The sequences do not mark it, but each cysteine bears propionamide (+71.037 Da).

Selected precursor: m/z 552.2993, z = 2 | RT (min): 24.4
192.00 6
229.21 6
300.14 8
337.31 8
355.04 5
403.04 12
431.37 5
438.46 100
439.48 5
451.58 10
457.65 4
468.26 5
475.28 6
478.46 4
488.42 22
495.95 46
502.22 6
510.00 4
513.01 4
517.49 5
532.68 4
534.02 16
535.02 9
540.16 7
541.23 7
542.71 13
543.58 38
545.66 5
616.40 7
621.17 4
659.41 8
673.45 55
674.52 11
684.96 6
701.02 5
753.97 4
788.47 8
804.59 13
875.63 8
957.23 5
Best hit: IDAMGKELAR
ID confidence: 99%
Mods: none
Molecular formula: C46H82N14O15S
Theoretical neutral mass: 1102.5805 Da
Intensity explained: 65%
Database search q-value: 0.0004
From protein: Electron transfer flavoprotein subunit alpha/FixB family protein (CPZ25_015220, A0A4P9CCM2)
Peaks accounted for: 488.42 y4; 673.45 y6; 337.31 y6++; 804.59 y7; 403.04 y7++; 875.63 y8; 438.46 y8++; 495.95 y9++; 300.14 b3; 431.37 b4; 543.58 p-H2O++; 674.52 y6 iso1

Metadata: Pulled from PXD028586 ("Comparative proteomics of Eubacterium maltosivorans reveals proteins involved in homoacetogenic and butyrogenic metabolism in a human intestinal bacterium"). Material from Eubacterium maltosivorans was analysed. Digestion was done with trypsin. The instrument was LTQ Orbitrap, and the fragmentation method was CID. MS2 resolution: low (0.5 m/z tolerance).